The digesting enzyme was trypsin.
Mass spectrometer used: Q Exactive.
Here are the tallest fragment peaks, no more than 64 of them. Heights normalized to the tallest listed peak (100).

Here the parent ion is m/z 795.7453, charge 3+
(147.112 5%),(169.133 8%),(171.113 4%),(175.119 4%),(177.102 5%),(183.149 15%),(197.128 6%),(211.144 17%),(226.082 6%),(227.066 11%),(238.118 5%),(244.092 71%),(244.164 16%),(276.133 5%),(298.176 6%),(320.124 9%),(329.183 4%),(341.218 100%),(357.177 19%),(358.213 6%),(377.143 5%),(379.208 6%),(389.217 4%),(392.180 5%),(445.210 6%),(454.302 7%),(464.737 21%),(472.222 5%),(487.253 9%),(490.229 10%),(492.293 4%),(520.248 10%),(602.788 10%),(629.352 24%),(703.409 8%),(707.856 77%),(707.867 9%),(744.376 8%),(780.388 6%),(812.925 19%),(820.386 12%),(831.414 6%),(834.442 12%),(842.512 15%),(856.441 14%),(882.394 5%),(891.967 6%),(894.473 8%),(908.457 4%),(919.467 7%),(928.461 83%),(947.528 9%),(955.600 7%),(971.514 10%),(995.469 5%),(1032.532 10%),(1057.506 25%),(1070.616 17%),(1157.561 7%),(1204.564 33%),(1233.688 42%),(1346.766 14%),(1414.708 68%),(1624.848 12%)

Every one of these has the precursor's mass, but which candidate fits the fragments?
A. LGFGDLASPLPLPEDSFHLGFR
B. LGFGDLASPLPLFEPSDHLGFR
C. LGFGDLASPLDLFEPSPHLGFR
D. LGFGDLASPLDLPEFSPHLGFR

Answer: B
Ion matches (b and y): 16 for A, 21 for B, 14 for C and 14 for D.

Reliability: confident
Peak assignments: 928.461 [y8+], 707.856 [y12++], 1414.708 [y12+], 1204.564 [y10+], 1057.506 [y9+], 629.352 [y5+], 464.737 [y8++], 812.925 [y14++], 211.144 [PL internal], 183.149 [PL-CO internal], 856.441 [y15++], 1624.848 [y14+], 1032.532 [b20++], 971.514 [b10+], 602.788 [y10++], 490.229 [b5+], 520.248 [y9-H2O++], 487.253 [PLFE internal], 320.124 [FGD internal], 744.376 [y6+], 298.176 [SPL internal], 379.208 [y3+], 891.967 [y16++], 358.213 [PLF internal], 831.414 [y7+], 377.143 [GFGD internal], 472.222 [b5-H2O+], 171.113 [b2+], 492.293 [y4+], 175.119 [y1+]
Probably mixed in: DQIYDIFQLLPPK, 2+, precursor 795.43. Ions: 147.112 [y1+], 244.092 [b2+], 244.164 [y2+], 341.218 [y3+], 357.177 [b3+], 454.302 [y4+], 842.512 [y7+], 955.600 [y8+], 1070.616 [y9+], 1233.688 [y10+], 1346.766 [y11+]